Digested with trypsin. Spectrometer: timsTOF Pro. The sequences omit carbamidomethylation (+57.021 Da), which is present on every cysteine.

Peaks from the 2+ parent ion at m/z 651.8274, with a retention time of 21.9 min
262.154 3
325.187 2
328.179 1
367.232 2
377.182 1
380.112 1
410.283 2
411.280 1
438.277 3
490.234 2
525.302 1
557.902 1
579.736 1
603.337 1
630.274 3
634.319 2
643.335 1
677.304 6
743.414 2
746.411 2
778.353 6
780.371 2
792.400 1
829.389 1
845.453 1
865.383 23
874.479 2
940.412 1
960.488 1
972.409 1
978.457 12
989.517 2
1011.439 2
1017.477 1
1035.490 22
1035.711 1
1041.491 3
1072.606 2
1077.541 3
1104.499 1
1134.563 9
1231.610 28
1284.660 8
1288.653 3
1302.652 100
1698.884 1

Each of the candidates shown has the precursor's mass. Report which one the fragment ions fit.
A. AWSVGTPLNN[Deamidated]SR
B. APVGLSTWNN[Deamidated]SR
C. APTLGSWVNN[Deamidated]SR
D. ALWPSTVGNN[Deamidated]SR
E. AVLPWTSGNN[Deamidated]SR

Best fit: B

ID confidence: strong, 95%
Assigned peaks: 262.154 y(2), 377.182 y(3), 677.304 y(5), 778.353 y(6), 865.383 y(7), 978.457 y(8), 1035.490 y(9), 1134.563 y(10), 1231.610 y(11), 325.187 b(4), 438.277 b(5), 525.302 b(6), 1041.491 b(10), 1017.477 y(9)-H2O, 1302.652 precursor